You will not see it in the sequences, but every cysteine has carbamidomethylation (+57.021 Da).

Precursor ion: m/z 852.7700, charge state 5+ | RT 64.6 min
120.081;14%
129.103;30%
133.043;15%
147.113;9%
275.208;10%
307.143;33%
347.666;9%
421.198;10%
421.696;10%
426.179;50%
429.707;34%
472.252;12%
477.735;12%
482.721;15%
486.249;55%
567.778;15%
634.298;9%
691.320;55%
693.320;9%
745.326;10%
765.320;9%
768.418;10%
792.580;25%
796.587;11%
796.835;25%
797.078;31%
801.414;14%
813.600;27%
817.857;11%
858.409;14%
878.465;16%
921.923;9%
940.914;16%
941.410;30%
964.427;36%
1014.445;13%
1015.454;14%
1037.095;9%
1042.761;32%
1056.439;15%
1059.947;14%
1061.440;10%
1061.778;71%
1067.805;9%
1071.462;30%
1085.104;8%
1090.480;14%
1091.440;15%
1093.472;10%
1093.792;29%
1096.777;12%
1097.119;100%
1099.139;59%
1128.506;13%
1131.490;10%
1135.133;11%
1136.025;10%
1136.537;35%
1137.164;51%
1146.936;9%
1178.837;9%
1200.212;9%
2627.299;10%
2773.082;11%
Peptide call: KRDNTNEIYSGKFCECDNFNCDRSNGLICGGNGVCK isolated at M+1
Confidence: 85%
PTMs: only the fixed ones; Share of listed intensity explained: 57%; Cleavages seen: 14 of 35; From protein: Integrin beta-1 (ITGB1, P05556); Taxon: Homo sapiens; Stretches of unproven order: K1-E7, S10-E15, C16-D17, N20-G26, G31-V34
Matched peaks: {"147.113": "y1", "307.143": "y2", "634.298": "y6", "691.320": "y7", "426.179": "y8^2", "964.427": "y9", "482.721": "y9^2", "940.914": "y17^2", "1014.445": "y18^2", "1071.462": "y19^2", "1096.777": "y28^3", "858.409": "b7", "429.707": "b7^2", "486.249": "b8^2", "567.778": "b9^2", "921.923": "b15^2", "1061.440": "b26^3", "1099.139": "b27^3", "129.103": "y1-H2O", "421.198": "b7-NH3^2", "477.735": "b8-NH3^2", "120.081": "imm(F)", "133.043": "imm(C(cam))", "421.696": "b7-NH3^2 M+1", "941.410": "y17^2 M+1", "1061.778": "b26^3 M+1", "1097.119": "y28^3 M+1"}

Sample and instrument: Species: Homo sapiens. Conditions of this sample: strain: K562; material: cytoplasmic fraction; extract: total protein; method: nanoLC-MS/MS Q Exactive Plus, data-dependent; fraction: unfractionated. Digestion: trypsin. Fragmentation type: HCD.